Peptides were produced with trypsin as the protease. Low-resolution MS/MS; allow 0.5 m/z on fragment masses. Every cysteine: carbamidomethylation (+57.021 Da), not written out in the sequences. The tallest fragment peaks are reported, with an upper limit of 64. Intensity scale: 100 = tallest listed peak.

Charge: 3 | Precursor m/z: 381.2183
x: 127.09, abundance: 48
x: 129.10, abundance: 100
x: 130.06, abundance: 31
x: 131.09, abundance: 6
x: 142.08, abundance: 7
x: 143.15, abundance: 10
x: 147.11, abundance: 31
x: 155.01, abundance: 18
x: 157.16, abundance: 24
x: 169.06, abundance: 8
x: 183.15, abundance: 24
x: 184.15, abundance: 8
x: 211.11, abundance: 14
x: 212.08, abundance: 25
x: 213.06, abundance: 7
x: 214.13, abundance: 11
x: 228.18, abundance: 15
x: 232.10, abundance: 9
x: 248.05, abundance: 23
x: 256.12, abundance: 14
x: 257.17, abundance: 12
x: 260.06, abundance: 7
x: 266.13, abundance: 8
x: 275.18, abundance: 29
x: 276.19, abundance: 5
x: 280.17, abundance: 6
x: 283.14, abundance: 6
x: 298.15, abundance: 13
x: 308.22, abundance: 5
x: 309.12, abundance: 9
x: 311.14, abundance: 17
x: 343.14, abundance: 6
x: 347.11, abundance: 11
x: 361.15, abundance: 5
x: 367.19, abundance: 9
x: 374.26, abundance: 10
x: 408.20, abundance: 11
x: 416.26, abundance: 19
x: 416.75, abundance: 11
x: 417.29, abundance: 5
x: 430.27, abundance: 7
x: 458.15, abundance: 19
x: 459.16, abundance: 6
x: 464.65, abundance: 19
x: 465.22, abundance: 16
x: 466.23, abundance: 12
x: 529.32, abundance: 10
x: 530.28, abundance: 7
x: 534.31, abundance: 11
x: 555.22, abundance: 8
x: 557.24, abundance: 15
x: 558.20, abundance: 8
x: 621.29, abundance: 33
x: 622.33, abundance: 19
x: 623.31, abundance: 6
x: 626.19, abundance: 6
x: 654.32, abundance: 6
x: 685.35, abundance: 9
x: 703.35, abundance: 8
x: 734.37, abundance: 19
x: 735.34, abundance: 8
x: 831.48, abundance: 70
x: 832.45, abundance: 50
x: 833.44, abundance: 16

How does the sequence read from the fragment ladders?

The precursor's neutral mass is 1140.633 Da, given m/z 381.2183 and charge 3+.

y series | from C-terminus | start H2O + H+ (19.018):
y1 147.11: +128.09 = K/Q
y2 275.18: +128.07 = K/Q
y3 374.26: +99.08 = V
y4 534.31: +160.05 = C(+57.02)
y5 621.29: +86.98 = S
y6 734.37: +113.08 = L/I
y7 831.48: +97.11 = P
From the last y ion to the intact peptide (MH+): 310.16 = perhaps F + Y, or M(+15.99) + Y (order unknown)

b ions, from the N-terminus, starting at a proton (1.007):
b ion 157.16: +156.15 = perhaps R, or G + V (order unknown)
b ion 214.13: +56.97 = G
b ion 408.20: +194.07 = perhaps G + H, or P + P (order unknown)

From b 214.13, y 831.48 and the neutral mass: 97.04 = P

Combined: (156.15 Da)GPPLSCV(K/Q)(K/Q). These steps give only the mass of each gap. Each L may be isoleucine.

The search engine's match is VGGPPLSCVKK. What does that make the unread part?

VG accounts for the 156.15 gap (calc. 156.090).
Calculated mass 1140.633 Da; observed 1140.633 Da.

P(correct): 99%
Ions assigned:
129.10,a2 or y1-H2O
147.11,y1
157.16,b2
214.13,b3
275.18,y2
283.14,a4
311.14,b4 or y5²⁺
374.26,y3
408.20,b5
416.26,y7²⁺
464.65,y8²⁺
534.31,y4
621.29,y5
734.37,y6
735.34,y6+i
831.48,y7